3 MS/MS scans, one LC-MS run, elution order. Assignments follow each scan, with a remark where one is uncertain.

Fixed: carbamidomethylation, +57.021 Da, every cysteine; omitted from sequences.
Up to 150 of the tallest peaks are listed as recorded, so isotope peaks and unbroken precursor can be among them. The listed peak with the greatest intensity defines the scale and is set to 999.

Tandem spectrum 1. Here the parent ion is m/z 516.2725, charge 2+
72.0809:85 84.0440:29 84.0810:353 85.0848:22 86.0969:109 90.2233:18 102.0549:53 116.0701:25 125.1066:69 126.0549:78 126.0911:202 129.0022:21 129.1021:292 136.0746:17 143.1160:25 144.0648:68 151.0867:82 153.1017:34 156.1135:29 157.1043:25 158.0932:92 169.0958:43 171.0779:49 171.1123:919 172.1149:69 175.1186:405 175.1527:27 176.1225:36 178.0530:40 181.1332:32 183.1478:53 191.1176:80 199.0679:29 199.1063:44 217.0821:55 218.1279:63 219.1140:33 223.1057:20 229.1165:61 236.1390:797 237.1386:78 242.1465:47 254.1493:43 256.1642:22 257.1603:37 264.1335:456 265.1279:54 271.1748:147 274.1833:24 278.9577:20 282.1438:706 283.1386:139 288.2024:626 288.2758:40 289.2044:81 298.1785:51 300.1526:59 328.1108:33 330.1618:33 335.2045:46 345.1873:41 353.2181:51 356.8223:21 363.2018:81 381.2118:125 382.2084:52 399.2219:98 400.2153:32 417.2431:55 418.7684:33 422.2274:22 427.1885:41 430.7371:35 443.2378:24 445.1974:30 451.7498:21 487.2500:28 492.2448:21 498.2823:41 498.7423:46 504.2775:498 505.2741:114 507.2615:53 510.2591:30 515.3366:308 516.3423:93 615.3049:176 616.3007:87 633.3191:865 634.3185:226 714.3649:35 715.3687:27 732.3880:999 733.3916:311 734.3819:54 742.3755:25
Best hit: [Acetyl]-EKVESELR
Est. probability: 85%
Modifications: acetylation on the N-terminus
Protein: 14-3-3 protein theta (Ywhaq, P68254)
Observed mass: 1030.530 Da
Peak annotations:
| m/z | ion |
|---|---|
| 72.0809 | imm V |
| 84.0440 | imm E-H2O |
| 84.0810 | imm K-NH3 |
| 85.0848 | imm K-NH3 13C |
| 86.0969 | imm L/I |
| 102.0549 | imm E |
| 144.0648 | a1 |
| 158.0932 | y1-NH3 |
| 175.1186 | y1 |
| 176.1225 | y1 13C |
| 217.0821 | internal ES |
| 229.1165 | internal VE |
| 271.1748 | y2-NH3 |
| 282.1438 | b2-H2O |
| 288.2024 | y2 |
| 289.2044 | y2 13C |
| 300.1526 | b2 |
| 381.2118 | b3-H2O |
| 399.2219 | b3 |
| 400.2153 | y3-NH3 |
| 417.2431 | y3 |
| 422.2274 | y7-NH3 2+ |
| 487.2500 | y4-NH3 |
| 504.2775 | y4 |
| 507.2615 | parent-H2O 2+ |
| 510.2591 | b4-H2O |
| 615.3049 | b5 |
| 616.3007 | y5-NH3 |
| 633.3191 | y5 |
| 634.3185 | y5 13C |
| 732.3880 | y6 |
| 733.3916 | y6 13C |

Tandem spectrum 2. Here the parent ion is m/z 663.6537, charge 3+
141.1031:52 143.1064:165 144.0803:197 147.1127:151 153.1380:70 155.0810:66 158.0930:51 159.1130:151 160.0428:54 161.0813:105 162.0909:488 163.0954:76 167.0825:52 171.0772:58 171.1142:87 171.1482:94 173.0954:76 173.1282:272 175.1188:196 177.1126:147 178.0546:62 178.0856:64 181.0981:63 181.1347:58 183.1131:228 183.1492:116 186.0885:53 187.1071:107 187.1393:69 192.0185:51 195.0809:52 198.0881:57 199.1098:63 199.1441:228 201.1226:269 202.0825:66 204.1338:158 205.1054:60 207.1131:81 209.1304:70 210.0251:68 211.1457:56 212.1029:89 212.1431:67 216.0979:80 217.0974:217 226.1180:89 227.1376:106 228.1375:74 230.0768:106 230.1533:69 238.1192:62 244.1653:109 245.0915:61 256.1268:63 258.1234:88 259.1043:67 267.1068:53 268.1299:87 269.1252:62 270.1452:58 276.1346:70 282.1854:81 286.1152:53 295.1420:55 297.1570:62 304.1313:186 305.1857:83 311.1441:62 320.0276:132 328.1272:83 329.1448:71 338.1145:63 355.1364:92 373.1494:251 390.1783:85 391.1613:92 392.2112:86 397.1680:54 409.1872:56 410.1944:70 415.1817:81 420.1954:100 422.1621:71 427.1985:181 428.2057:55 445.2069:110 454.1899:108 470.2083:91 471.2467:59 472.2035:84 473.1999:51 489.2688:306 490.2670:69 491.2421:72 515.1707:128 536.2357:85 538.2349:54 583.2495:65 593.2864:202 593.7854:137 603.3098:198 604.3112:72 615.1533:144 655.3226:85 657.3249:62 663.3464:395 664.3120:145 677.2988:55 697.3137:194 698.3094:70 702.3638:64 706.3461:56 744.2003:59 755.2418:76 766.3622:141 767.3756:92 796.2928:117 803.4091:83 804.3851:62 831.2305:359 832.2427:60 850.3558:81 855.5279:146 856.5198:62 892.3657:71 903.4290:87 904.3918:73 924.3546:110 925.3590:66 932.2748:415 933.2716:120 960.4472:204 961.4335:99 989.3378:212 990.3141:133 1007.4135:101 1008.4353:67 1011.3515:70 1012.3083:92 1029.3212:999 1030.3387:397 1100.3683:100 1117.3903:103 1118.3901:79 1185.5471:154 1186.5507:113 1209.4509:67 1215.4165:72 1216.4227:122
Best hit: [Acetyl]-FNSVVTNPQGHYNPSTGK
Est. probability: 85%
Modifications: acetylation on the N-terminus
Observed mass: 1987.939 Da
Peak annotations:
| m/z | ion |
|---|---|
| 147.1127 | y1 |
| 162.0909 | a1 |
| 163.0954 | a1 13C |
| 187.1071 | y2-NH3 |
| 204.1338 | y2 |
| 276.1346 | a2 |
| 286.1152 | b2-H2O |
| 304.1313 | b2 |
| 305.1857 | y3 |
| 373.1494 | b3-H2O |
| 391.1613 | b3 |
| 392.2112 | y4 |
| 420.1954 | internal PQGH |
| 471.2467 | y5-H2O |
| 473.1999 | b4-NH3 |
| 489.2688 | y5 |
| 536.2357 | y10-NH3 2+ |
| 593.2864 | y11 2+ |
| 593.7854 | y11 2+ 13C |
| 603.3098 | y6 |
| 604.3112 | y6 13C |
| 766.3622 | y7 |
| 804.3851 | b7 |
| 903.4290 | y8 |
| 960.4472 | y9 |
| 1185.5471 | y11 |
| 1186.5507 | y11 13C |

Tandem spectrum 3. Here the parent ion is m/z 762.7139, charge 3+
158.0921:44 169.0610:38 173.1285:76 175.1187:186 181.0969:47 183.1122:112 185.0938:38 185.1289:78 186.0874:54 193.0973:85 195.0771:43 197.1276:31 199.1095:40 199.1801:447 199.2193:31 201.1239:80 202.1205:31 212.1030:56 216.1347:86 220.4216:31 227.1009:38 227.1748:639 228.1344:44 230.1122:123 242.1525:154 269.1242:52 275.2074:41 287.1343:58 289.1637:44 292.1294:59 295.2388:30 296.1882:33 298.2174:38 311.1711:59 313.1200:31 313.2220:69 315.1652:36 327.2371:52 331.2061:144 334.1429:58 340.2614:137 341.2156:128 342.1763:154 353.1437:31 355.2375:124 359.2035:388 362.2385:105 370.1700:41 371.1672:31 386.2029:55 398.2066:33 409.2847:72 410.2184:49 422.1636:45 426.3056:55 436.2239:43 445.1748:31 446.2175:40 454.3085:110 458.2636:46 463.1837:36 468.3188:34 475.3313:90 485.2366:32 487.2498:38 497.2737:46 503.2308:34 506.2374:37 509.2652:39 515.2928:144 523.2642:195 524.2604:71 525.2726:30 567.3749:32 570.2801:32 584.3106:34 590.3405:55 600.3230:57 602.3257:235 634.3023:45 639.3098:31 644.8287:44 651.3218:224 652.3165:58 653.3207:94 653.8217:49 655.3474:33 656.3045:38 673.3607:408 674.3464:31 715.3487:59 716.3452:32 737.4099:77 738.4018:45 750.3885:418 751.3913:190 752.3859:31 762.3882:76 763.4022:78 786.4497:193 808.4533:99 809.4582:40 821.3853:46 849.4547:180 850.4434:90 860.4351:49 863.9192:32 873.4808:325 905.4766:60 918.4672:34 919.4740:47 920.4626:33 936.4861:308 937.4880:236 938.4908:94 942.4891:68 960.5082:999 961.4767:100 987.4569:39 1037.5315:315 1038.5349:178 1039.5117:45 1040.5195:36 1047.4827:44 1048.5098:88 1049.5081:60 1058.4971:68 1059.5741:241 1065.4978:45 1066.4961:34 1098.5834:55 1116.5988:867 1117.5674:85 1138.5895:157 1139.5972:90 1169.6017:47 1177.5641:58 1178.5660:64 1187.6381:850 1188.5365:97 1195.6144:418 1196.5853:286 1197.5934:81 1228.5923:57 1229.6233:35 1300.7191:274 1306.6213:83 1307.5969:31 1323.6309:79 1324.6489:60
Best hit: KQTIEN[Deamidated]SQGAYQEAFDISKK
Est. probability: 55%
Other candidates: KQ[Deamidated]TIENSQGAYQEAFDISKK 15%; KQTIENSQ[Deamidated]GAYQEAFDISKK 5%
Observed mass: 2285.120 Da
Peak annotations, taking the likeliest candidate:
| m/z | ion |
|---|---|
| 275.2074 | y2 |
| 362.2385 | y3 |
| 475.3313 | y4 |
| 485.2366 | b9-H2O 2+ |
| 524.2604 | y9-H2O 2+ |
| 590.3405 | y5 |
| 600.3230 | b5 |
| 715.3487 | b6 |
| 737.4099 | y6 |
| 808.4533 | y7 |
| 809.4582 | y7 13C |
| 919.4740 | y8-H2O |
| 920.4626 | y8-NH3 |
| 987.4569 | b9 |
| 1048.5098 | y9-NH3 |
| 1049.5081 | y9-NH3 13C |
| 1058.4971 | b10 |
| 1228.5923 | y10 |

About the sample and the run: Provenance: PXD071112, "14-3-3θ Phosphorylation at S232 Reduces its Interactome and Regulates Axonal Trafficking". The origin of the sample is Mus musculus. The sample: material: cerebral cortex; genotype: Cre control; sex: male; time: 3 months of age; extract: anti-14-3-3θ immunoprecipitation. The proteins had been digested by trypsin. Instrument: LTQ Orbitrap Velos; fragmentation: HCD.